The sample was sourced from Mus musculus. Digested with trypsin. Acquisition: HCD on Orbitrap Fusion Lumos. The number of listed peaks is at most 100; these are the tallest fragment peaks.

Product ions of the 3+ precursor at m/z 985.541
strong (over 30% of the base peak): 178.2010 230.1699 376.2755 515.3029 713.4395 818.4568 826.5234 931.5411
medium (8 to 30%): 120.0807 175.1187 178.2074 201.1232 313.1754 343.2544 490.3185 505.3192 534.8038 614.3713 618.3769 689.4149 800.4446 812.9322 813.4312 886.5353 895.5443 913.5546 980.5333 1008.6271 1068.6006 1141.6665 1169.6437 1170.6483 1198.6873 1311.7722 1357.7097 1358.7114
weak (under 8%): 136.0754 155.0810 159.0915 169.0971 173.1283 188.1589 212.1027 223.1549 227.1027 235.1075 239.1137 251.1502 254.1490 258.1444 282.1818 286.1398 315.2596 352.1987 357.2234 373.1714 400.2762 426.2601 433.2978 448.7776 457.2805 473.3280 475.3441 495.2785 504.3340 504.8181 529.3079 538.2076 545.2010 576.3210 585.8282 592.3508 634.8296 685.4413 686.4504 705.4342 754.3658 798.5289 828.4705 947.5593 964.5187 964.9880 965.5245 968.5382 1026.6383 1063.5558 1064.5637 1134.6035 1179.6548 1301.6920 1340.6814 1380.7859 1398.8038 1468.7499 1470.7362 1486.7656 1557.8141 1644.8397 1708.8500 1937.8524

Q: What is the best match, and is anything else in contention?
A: (+229.16)-IGDVVLSIDGISAQGMTHLEAQNK(+229.16), confident, 99%

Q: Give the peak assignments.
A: 173.1283 internal LS-CO, 201.1232 internal LS, 223.1549 internal HL-CO, 230.1699 tag ion, 239.1137 internal TH, 251.1502 internal HL, 258.1444 internal GIS, 286.1398 internal IDG, 315.2596 a1, 343.2544 b1, 352.1987 internal THL, 373.1714 internal SIDG, 376.2755 y1, 400.2762 b2, 490.3185 y2, 515.3029 b3, 534.8038 y7(2+), 576.3210 y8-H2O(2+), 614.3713 b4, 618.3769 y3, 685.4413 a5, 689.4149 y4, 713.4395 b5, 798.5289 a6, 800.4446 y5-H2O, 818.4568 y5, 826.5234 b6, 895.5443 b7-H2O, 913.5546 b7, 931.5411 y6, 964.9880 y16(2+), 1008.6271 b8-H2O, 1026.6383 b8, 1068.6006 y7, 1141.6665 b9, 1169.6437 y8, 1170.6483 y8+i, 1198.6873 b10, 1311.7722 b11, 1340.6814 y10-NH3, 1357.7097 y10, 1358.7114 y10+i, 1380.7859 b12-H2O, 1398.8038 b12, 1468.7499 y11-NH3

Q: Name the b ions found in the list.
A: b1, b2, b3, b4, b5, b6, b7, b8, b9, b10, b11 and b12.

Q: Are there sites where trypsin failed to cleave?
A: No site was missed.

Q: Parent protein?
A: PDZ and LIM domain protein 5 (Pdlim5, Q8CI51), residues 46 to 69.